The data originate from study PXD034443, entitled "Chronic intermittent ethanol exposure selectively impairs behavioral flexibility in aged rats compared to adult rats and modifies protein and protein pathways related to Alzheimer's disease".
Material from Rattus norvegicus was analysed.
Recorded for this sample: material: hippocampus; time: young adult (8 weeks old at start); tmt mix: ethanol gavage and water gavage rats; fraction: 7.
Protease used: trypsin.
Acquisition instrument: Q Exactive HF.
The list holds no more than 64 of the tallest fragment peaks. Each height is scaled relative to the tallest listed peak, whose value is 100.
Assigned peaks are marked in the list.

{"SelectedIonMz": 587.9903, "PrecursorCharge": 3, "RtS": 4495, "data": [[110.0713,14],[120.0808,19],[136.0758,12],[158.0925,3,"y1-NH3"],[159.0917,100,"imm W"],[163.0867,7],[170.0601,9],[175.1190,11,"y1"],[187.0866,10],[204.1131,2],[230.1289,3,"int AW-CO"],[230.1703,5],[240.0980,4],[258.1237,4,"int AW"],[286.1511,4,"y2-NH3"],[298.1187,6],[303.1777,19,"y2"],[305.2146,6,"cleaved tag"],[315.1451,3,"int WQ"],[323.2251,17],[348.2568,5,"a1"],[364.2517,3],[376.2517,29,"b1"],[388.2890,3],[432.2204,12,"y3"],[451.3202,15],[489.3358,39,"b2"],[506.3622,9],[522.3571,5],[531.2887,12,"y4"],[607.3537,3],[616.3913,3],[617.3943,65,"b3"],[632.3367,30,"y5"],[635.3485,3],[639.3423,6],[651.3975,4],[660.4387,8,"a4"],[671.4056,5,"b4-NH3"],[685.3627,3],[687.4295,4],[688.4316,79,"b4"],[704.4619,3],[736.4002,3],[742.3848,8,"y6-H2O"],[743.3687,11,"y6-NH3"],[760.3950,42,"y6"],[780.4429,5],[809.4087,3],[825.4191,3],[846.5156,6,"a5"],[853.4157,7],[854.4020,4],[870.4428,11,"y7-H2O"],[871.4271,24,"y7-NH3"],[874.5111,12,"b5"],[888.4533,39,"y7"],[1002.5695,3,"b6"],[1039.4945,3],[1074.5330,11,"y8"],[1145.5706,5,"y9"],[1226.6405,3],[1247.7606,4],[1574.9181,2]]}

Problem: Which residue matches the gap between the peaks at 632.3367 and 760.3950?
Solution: A gap of 128.0583 fits glutamine (Q), residue mass 128.0586.

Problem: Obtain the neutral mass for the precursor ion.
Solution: 1760.949 Da, which is the difference m/z − 1.00728 multiplied by 3.

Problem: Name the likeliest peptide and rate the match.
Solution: (+304.21)-ALQAWQQTVEQR [high]

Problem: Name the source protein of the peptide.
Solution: Centrosomal protein of 97 kDa (Cep97, D4AC95), residues 619 to 630.